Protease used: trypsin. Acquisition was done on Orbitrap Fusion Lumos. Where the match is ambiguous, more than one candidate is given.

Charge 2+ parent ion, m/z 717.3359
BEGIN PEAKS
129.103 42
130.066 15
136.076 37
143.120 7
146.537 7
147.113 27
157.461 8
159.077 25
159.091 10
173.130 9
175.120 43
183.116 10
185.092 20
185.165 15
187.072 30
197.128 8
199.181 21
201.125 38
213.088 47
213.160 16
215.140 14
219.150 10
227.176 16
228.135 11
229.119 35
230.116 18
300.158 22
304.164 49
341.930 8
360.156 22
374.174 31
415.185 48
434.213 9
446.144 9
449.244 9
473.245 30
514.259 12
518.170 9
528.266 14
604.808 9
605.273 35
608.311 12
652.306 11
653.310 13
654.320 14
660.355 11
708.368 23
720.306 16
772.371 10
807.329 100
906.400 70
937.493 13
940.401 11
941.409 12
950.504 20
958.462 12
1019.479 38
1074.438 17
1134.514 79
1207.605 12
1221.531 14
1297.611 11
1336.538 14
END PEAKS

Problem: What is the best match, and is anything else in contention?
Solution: DAIDLVSDWDER (confidence 0.99)

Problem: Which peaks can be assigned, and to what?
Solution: {"807.33": "y6", "1134.51": "y9", "906.40": "y7", "304.16": "y2", "415.19": "b4", "175.12": "y1", "201.13": "int(ID-CO)", "1019.48": "y8", "229.12": "int(ID)", "605.27": "y4", "187.07": "b2", "159.08": "a2", "300.16": "b3", "720.31": "y5", "213.16": "int(LV)", "185.17": "int(LV-CO)", "528.27": "b5", "159.09": "Imm-W"}

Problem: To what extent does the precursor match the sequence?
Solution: The expected m/z is 717.3308, making the error +7.1 ppm.

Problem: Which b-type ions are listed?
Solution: b2, b3, b4 and b5.

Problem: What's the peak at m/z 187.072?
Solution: The ion b2 accounts for m/z 187.072: the first 2 residues (DA), charge 1+.

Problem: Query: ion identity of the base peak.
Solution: At m/z 807.329: y6, corresponding to the last 6 residues (SDWDER), charge 1+.